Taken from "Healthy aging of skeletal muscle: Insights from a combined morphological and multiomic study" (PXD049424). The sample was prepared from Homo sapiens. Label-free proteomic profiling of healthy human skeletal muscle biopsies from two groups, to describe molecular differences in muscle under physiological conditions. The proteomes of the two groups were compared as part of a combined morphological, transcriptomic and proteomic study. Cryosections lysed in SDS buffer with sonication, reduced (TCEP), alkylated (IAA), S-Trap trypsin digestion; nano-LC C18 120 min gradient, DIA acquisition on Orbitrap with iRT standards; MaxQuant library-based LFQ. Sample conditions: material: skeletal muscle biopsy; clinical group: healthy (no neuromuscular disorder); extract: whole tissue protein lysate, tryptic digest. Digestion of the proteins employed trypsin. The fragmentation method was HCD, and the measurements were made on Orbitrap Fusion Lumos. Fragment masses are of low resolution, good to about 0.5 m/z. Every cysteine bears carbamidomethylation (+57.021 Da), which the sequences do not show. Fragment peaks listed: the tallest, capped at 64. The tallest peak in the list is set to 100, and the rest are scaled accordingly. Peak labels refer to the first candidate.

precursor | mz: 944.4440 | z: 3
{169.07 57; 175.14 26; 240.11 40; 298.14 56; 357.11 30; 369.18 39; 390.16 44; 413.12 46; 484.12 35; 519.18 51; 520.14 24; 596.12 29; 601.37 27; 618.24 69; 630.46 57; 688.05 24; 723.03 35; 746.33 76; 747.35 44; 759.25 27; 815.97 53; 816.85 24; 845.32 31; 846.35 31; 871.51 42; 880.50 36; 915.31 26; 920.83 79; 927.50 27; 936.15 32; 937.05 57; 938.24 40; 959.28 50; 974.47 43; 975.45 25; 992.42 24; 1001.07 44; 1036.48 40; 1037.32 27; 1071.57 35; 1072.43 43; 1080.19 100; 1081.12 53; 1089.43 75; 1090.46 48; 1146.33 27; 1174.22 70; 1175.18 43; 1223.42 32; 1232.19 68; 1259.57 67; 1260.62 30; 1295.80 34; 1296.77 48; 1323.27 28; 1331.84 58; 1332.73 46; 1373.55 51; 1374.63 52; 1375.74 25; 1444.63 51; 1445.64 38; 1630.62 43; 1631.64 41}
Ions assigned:
175.14,y1+
390.16,y3+
519.18,y4+
618.24,y5+
746.33,y6+
845.32,y7+
974.47,y8+
1089.43,y9+
1259.57,y11+
630.46,y11++
1373.55,y12+
1444.63,y13+
723.03,y13++
1630.62,y15+
815.97,y15++
1001.07,y18++
1036.48,y19++
1080.19,y20++
1174.22,y22++
1331.84,y25++
169.07,b2+
240.11,b3+
369.18,b4+
484.12,b5+
759.25,b8+
959.28,b10+
1072.43,b11+
871.51,b18++
927.50,y17-H2O++
1323.27,y25-NH3++
992.42,y18-NH3++ or y18-H2O++
747.35,y6+ isotope
975.45,y8+ isotope
1090.46,y9+ isotope
1260.62,y11+ isotope
1374.63,y12+ isotope
1445.64,y13+ isotope
1631.64,y15+ isotope
Matches:
1. APAEDGMSAELQGEANGLDEVKVESQR as its M+1 isotope, uncertain, 55%
2. APAEDGMSAELQGEAN[Deamidated]GLDEVKVESQR, outside chance, 30%
Protein: Smoothelin-like protein 1 (SMTNL1, A8MU46)
Residues: 56-82